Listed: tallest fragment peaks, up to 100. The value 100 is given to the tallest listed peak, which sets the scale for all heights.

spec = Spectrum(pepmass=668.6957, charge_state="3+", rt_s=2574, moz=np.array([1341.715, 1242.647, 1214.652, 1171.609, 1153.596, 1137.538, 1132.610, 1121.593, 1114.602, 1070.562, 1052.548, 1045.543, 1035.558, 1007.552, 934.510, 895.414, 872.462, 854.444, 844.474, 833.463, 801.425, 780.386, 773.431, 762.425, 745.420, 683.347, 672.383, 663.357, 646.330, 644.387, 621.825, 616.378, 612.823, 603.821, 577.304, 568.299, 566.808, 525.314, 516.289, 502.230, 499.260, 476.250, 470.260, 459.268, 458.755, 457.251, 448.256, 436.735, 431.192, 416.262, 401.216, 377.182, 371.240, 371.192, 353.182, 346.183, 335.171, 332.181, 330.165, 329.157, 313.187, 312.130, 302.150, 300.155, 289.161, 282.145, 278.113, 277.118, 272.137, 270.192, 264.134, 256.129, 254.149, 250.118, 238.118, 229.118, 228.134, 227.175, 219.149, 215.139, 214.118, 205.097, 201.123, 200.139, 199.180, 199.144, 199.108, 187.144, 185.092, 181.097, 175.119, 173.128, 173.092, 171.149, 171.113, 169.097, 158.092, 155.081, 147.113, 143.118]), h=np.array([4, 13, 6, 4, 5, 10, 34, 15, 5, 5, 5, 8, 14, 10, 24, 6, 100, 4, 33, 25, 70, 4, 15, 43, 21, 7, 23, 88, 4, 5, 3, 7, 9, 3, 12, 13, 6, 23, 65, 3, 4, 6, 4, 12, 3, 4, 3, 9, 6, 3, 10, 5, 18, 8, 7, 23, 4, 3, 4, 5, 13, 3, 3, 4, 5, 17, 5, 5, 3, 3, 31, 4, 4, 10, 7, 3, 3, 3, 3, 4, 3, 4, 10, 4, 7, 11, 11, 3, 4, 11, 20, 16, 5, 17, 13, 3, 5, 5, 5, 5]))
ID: RLTPGFEAPTTAVFGLGNR
How sure: confident, 99%
Mods: none
Theoretical neutral mass: 2003.0589 Da
Precursor mass error: +3.2 ppm
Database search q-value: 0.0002
Taxon: Coprothermobacter proteolyticus
Stretches of unproven order: R1-L2, P4-G5
Ion assignments:
m/z 175.119: y1 +R
m/z 289.161: y2 +N
m/z 346.183: y3 +G
m/z 459.268: y4 +L
m/z 516.289: y5 +G
m/z 663.357: y6 +F
m/z 332.181: y6^2+
m/z 762.425: y7 +V
m/z 833.463: y8 +A
m/z 934.510: y9 +T
m/z 1035.558: y10 +T
m/z 1132.610: y11 +P
m/z 566.808: y11^2+
m/z 270.192: b2 +RL
m/z 371.240: b3 +T
m/z 525.314: b5 +PG
m/z 672.383: b6 +F
m/z 801.425: b7 +E
m/z 401.216: b7^2+
m/z 872.462: b8 +A
m/z 436.735: b8^2+
m/z 1070.562: b10 +PT
m/z 1171.609: b11 +T
m/z 1242.647: b12 +A
m/z 621.825: b12^2+
m/z 1341.715: b13 +V
m/z 158.092: y1-17
m/z 272.137: y2-17
m/z 329.157: y3-17
m/z 499.260: y5-17
m/z 646.330: y6-17
m/z 458.755: y9-18^2+
m/z 1114.602: y11-18
m/z 854.444: b8-18
m/z 476.250: b9-18^2+
m/z 1052.548: b10-18
m/z 1153.596: b11-18
m/z 577.304: b11-18^2+
m/z 612.823: b12-18^2+
m/z 644.387: a6
m/z 773.431: a7
m/z 1214.652: a12
m/z 143.118: internal-AV-28
m/z 155.081: internal-PG
m/z 169.097: internal-AP
m/z 171.113: internal-AV
m/z 173.092: internal-TA
m/z 181.097: internal-TP-18
m/z 187.144: internal-LT-28
m/z 199.108: internal-TP
m/z 205.097: internal-GF
m/z 215.139: internal-LT
m/z 228.134: internal-GLG
m/z 238.118: internal-TPG-18
m/z 256.129: internal-TPG
m/z 277.118: internal-FE
m/z 282.145: internal-PTT-18
m/z 300.155: internal-PTT
m/z 302.150: internal-PGF
m/z 371.192: internal-APTT
m/z 431.192: internal-PGFE
m/z 470.260: internal-PTTAV
m/z 502.230: internal-PGFEA

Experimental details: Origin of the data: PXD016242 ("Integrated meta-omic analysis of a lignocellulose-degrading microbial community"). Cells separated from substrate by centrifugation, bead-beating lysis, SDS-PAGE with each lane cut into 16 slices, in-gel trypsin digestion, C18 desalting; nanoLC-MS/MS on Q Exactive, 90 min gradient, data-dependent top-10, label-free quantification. Recorded for this sample: organism: SEM1b microbial consortium (Ruminiclostridium thermocellum, Coprothermobacter proteolyticus, Methanothermobacter thermautotrophicus and others); material: cells from culture; medium: spruce cellulose medium; time: 23 h. enzyme=trypsin. Spectra were acquired by HCD fragmentation; the instrument was Q Exactive.